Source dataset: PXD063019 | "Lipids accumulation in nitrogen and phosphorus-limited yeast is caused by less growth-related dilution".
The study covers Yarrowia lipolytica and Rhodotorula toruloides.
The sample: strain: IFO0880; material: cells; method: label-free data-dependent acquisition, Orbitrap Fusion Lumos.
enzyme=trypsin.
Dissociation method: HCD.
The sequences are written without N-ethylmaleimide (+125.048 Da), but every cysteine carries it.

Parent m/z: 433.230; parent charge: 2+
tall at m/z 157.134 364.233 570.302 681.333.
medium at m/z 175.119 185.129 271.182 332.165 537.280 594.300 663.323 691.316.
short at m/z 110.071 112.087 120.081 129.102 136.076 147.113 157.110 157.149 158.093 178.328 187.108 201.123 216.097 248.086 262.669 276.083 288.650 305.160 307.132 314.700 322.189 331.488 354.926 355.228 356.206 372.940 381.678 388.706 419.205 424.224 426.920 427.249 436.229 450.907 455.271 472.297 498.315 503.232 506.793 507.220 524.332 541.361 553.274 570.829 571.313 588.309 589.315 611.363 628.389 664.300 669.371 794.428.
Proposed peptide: ALSGTNFR
Confidence in the match: 99%
Modifications: none
Fragment assignments:
* 112.087 = immonium R-NH3
* 120.081 = immonium F
* 157.110 = y1-H2O
* 157.134 = a2
* 158.093 = y1-NH3
* 175.119 = y1
* 185.129 = b2
* 201.123 = LS internal
* 216.097 = TN internal
* 288.650 = y5-H2O²⁺
* 305.160 = y2-NH3
* 322.189 = y2
* 332.165 = y6-H2O²⁺
* 388.706 = y7-H2O²⁺
* 419.205 = y3-NH3
* 424.224 = p-H2O²⁺
* 436.229 = y3
* 537.280 = y4
* 594.300 = y5
* 663.323 = y6-H2O
* 664.300 = y6-NH3
* 681.333 = y6